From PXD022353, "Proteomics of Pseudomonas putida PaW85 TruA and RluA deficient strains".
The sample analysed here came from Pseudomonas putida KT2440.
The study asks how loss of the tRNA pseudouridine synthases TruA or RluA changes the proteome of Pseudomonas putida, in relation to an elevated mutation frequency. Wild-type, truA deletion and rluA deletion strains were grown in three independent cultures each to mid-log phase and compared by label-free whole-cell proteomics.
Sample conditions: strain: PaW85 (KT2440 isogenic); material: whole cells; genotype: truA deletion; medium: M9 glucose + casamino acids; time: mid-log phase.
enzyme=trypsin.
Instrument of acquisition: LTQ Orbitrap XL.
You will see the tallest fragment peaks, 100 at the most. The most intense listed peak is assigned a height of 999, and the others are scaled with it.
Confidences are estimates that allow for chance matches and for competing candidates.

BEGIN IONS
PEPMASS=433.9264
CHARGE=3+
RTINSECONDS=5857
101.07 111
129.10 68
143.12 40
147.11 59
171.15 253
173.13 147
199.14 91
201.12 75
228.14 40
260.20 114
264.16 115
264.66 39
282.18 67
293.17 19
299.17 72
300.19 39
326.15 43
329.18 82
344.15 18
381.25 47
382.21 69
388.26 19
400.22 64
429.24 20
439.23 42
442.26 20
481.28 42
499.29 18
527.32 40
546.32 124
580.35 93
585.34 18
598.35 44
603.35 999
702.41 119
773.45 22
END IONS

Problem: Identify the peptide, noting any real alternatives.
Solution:
1) VVTVQAVGGTGALK, probability 0.99

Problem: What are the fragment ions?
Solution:
  101.07 imm Q
  129.10 y1-H2O+
  147.11 y1+
  171.15 a2+
  173.13 internal VT-CO
  199.14 b2+
  201.12 internal VT
  228.14 internal VQ
  260.20 y2+
  264.66 y6-H2O++
  282.18 b3-H2O+
  293.17 y7-H2O++
  299.17 internal VQA
  300.19 b3+
  329.18 internal TVQ
  381.25 b4-H2O+
  388.26 y4+
  400.22 internal TVQA
  442.26 y10-H2O++
  527.32 b5+
  546.32 y6+
  580.35 b6-H2O+
  585.34 y7-H2O+
  598.35 b6+
  603.35 y7+
  702.41 y8+
  773.45 y9+

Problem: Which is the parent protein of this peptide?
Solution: Aminotransferase (tyrB, Q88LG1), residues 97 to 110.

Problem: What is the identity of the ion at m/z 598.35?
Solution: m/z 598.35 is identified as b6+, representing the first 6 residues (VVTVQA), charge 1+.